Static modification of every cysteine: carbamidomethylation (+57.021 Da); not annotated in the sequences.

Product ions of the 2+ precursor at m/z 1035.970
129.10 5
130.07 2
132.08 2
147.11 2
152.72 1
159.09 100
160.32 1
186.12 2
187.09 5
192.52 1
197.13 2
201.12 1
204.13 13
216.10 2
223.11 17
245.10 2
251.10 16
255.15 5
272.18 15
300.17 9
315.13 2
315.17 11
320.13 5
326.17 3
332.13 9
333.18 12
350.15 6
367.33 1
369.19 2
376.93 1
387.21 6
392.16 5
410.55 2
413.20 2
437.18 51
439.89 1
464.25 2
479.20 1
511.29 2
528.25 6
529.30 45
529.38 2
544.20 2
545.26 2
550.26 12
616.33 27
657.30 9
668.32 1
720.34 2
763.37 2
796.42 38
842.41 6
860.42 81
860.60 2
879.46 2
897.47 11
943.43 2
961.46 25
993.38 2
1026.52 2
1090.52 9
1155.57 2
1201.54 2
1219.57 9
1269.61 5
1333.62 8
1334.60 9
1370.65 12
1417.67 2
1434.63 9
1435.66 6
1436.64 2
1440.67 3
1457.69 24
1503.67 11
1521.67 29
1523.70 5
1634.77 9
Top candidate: SYWLSTNEETPM(+15.99)SPVEGK
Probability correct: 99%
Other possibilities: none in contention
PTMs: oxidation on M12; Calculated mass: 2069.9252 Da; Matched intensity: 85%; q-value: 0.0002; Protein match: Collagen alpha-1(IV) chain (LOC113501210, A0A7E5WBL6); Residues: 1684-1701; Species: Trichoplusia ni; Precursor neutral mass: 2069.925 Da
Ions assigned: Imm-W 159.09, y8 860.42, b3 437.18, y5 529.30, y8-CH4SO 796.42, y14 1521.67, y6 616.33, y9 961.46, a2 223.11, b2 251.10, internal WL-CO 272.18, y2 204.13, y13-CH4SO 1370.65, y3 333.18, b4 550.26, y9-CH4SO 897.47, y3-H2O 315.17, y14-H2O 1503.67, internal WL 300.17, y11 1219.57, internal PM(+15.99)SPVE 657.30, y10 1090.52, y15 1634.77, y13 1434.63, internal PM(+15.99)S 332.13, y12 1333.62, internal YW 350.15, y8-H2O 842.41, internal WLS 387.21, y12-CH4SO 1269.61, y1-H2O 129.10, internal PVE 326.17, y10-CH4SO 1026.52, internal PM(+15.99) 245.10, internal SPVE 413.20, y5-H2O 511.29, y7 763.37, internal PV 197.13, y11-H2O 1201.54, internal WLS-H2O 369.19, internal TN 216.10, b6-H2O 720.34, y1 147.11, y2-H2O 186.12, internal LS 201.12

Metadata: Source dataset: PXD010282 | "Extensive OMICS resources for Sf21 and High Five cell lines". Species listed for the study: Spodoptera frugiperda and Trichoplusia ni. The proteins underwent trypsin digestion. The peak lists were processed by MaxQuant, which moves fragments of known charge to their 1+ m/z.